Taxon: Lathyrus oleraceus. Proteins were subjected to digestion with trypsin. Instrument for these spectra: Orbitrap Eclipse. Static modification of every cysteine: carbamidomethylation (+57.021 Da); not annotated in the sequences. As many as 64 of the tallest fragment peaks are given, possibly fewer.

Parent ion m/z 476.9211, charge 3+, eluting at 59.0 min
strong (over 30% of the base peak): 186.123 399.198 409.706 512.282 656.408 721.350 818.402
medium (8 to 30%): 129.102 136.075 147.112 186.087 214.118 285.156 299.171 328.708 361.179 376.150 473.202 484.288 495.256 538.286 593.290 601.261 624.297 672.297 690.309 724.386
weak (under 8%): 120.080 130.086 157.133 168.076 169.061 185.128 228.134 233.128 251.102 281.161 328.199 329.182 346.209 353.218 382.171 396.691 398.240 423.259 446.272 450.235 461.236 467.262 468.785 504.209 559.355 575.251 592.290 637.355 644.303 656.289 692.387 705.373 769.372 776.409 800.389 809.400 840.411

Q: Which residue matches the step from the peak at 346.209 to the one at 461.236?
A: The gap equals 115.027 and corresponds to aspartate (D), which has a residue mass of 115.027.

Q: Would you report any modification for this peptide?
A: No, there is none to report.

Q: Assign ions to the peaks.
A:
147.112 → y1
346.209 → y3
461.236 → y4
624.297 → y5
721.350 → y6
361.179 → y6++
818.402 → y7
409.706 → y7++
214.118 → b2
285.156 → b3
399.198 → b4
512.282 → b5
129.102 → y1-H2O
130.086 → y1-NH3
328.199 → y3-H2O
329.182 → y3-NH3
800.389 → y7-H2O
450.235 → y8-H2O++
382.171 → b4-NH3
495.256 → b5-NH3
186.123 → a2
484.288 → a5
228.134 → internal NL
376.150 → internal PYD
398.240 → internal VANL
473.202 → internal PPYD
504.209 → internal PYDQ
601.261 → internal PPYDQ
672.297 → internal PPYDQA
136.075 → Imm-Y

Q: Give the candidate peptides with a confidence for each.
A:
  NVANLVPPYDQAK	99%
Looks chimeric with: QGIPLITGR (2+), giving b2 186.087, b3 299.171, y4 446.272, y5 559.355, y6 656.408